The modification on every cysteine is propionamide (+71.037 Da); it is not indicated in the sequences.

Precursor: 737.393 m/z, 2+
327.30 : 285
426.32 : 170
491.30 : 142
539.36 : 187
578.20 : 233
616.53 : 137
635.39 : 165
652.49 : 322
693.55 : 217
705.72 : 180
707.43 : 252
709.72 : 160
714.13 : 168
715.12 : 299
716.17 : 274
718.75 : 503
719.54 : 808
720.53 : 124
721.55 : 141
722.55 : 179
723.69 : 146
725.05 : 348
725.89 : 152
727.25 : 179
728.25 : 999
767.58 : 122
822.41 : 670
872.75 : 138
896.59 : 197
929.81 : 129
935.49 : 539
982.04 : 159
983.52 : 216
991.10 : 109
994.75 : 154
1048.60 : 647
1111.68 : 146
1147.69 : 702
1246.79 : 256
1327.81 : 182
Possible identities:
* NLVVLLDESQDTK - very high
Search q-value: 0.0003 | Protein: Phosphoglucomutase (pgm, Q186D0) | Residues: 196-208 | Species: Clostridioides difficile
Annotation:
327.30 : 285 <b3>
426.32 : 170 <b4>
491.30 : 142 <y4>
539.36 : 187 <b5>
578.20 : 233 <y5>
616.53 : 137 <?>
635.39 : 165 <b6-NH3>
652.49 : 322 <b6>
693.55 : 217 <?>
705.72 : 180 <?>
707.43 : 252 <y6>
709.72 : 160 <?>
714.13 : 168 <?>
715.12 : 299 <?>
716.17 : 274 <?>
718.75 : 503 <?>
719.54 : 808 <?>
720.53 : 124 <?>
721.55 : 141 <?>
722.55 : 179 <?>
723.69 : 146 <?>
725.05 : 348 <?>
725.89 : 152 <?>
727.25 : 179 <?>
728.25 : 999 <precursor-H2O++>
767.58 : 122 <b7>
822.41 : 670 <y7>
872.75 : 138 <?>
896.59 : 197 <b8>
929.81 : 129 <?>
935.49 : 539 <y8>
982.04 : 159 <?>
983.52 : 216 <b9>
991.10 : 109 <?>
994.75 : 154 <?>
1048.60 : 647 <y9>
1111.68 : 146 <b10>
1147.69 : 702 <y10>
1246.79 : 256 <y11>
1327.81 : 182 <b12>

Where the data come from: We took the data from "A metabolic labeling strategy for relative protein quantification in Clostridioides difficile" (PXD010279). Source species: Clostridioides difficile 630. The proteins underwent trypsin digestion. Peptides were fragmented with CID and the spectra were recorded on LTQ Orbitrap Velos. Low-resolution MS/MS; allow 0.5 m/z on fragment masses.